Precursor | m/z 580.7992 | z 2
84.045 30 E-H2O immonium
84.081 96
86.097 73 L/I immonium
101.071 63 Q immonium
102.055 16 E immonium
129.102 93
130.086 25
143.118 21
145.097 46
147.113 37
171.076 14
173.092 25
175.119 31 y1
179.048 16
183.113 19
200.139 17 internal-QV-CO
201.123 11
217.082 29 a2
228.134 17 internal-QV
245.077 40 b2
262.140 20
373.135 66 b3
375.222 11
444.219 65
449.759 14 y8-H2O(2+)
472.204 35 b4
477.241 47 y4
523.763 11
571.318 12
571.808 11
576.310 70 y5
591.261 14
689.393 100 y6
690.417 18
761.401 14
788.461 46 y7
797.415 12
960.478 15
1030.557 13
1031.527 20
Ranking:
1. DEQVIVSTNR 0.99
Monoisotopic mass: 1159.5833 Da
Mass error: +0.5 ppm
Intensity explained: 52%
Bonds covered: 6 of 9
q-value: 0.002
Specificity: one end was not made by the enzyme

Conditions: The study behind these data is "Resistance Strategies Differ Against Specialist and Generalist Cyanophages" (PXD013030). Sample details: organism: Synechococcus; treatment: cyanophage infection. The proteins were cleaved with trypsin. Tandem mass spectra were obtained on Q Exactive by means of HCD fragmentation.